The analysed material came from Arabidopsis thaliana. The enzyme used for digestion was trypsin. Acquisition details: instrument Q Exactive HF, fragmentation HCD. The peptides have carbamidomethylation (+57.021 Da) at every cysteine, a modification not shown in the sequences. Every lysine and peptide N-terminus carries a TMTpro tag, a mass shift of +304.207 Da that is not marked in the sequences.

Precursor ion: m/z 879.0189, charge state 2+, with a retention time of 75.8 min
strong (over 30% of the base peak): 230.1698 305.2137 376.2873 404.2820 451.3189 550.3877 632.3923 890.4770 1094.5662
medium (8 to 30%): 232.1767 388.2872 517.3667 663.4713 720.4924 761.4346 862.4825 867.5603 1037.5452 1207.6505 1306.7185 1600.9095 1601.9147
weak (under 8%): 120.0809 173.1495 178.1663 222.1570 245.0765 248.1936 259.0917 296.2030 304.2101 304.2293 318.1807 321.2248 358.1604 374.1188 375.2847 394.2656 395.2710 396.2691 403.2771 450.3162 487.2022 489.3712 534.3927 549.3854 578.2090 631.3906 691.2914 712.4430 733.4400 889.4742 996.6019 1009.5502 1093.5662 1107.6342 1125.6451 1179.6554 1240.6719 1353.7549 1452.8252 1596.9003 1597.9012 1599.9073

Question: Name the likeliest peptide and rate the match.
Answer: VLDEEFGIVK
Match confidence: 99%

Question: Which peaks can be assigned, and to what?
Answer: [(404.28, "b1"), (451.32, "y1"), (632.39, "b3"), (550.39, "y2"), (376.29, "a1"), (305.21, "cleaved tag"), (890.48, "b5"), (1094.57, "b7"), (720.49, "y4"), (517.37, "b2"), (761.43, "b4"), (1207.65, "b8"), (867.56, "y5"), (1037.55, "b6"), (663.47, "y3"), (862.48, "a5"), (1306.72, "b9"), (1125.65, "y7"), (120.08, "immonium F"), (1179.66, "a8"), (1009.55, "a6"), (733.44, "a4"), (996.60, "y6"), (1353.75, "y9"), (1240.67, "y8"), (487.20, "int(LDEE)"), (374.12, "int(DEE)"), (489.37, "a2"), (358.16, "int(LDE)"), (318.18, "int(FGI)"), (1107.63, "y7-H2O"), (245.08, "int(DE)"), (259.09, "int(EE)")]